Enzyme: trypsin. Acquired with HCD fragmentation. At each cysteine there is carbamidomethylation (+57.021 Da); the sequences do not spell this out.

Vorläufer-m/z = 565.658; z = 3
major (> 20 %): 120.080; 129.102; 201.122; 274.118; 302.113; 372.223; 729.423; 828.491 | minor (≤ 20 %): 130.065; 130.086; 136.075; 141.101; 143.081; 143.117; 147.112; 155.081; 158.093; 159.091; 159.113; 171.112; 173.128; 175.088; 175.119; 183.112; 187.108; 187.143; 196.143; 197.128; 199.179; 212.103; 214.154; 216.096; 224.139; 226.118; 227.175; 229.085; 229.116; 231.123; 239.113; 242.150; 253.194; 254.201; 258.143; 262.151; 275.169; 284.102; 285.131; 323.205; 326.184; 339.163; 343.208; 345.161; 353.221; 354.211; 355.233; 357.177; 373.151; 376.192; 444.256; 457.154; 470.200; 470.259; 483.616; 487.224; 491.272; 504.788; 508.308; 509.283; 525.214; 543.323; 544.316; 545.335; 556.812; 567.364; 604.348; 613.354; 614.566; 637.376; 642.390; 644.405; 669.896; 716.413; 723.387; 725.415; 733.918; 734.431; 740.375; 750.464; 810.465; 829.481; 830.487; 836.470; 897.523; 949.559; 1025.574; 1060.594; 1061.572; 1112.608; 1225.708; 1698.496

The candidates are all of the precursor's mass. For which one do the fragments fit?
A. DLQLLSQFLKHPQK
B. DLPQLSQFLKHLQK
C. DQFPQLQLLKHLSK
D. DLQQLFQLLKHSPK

The answer is A.

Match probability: 99%
Peak annotations: 120.08 (immonium F); 129.10 (y1-H2O); 130.09 (y1-NH3); 147.11 (y1); 201.12 (a2); 229.12 (b2); 258.14 (y2-NH3); 275.17 (y2); 339.16 (b3-H2O); 354.21 (y3-H2O); 355.23 (int LQL); 357.18 (b3); 372.22 (y3); 470.26 (b4); 491.27 (y4-H2O); 504.79 (y8-NH3 2+); 509.28 (y4); 556.81 (y9 2+); 604.35 (y10-H2O 2+); 613.35 (y10 2+); 637.38 (y5); 669.90 (y11 2+); 725.42 (y12-NH3 2+); 733.92 (y12 2+); 750.46 (y6); 897.52 (y7); 1025.57 (y8); 1112.61 (y9); 1225.71 (y10)